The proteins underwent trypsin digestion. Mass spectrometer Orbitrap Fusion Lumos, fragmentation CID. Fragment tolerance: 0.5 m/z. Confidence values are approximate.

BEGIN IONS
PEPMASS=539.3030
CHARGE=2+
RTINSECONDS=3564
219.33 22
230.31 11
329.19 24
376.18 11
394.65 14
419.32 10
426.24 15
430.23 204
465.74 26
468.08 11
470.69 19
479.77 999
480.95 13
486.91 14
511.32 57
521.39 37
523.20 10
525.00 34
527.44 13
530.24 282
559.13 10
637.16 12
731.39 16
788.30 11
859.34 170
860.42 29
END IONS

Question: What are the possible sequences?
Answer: (+229.16)-DLTTAGAVT
Est. probability: 0.99

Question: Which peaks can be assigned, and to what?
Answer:
| m/z | ion |
|---|---|
| 530.24 | p-H2O++ |
| 430.23 | a2+ |
| 859.34 | b7+ |
| 860.42 | b7+ iso1 |
| 329.19 | y4-H2O+ |

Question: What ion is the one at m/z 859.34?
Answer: You are looking at b7+ at m/z 859.34, which corresponds to the first 7 residues (DLTTAGA), charge 1+.

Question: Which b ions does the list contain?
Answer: b7.

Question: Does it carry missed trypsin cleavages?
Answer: Missed cleavages: none.

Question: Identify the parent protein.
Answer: Large ribosomal subunit protein eL20 (RPL18A, Q02543), residues 99 to 107.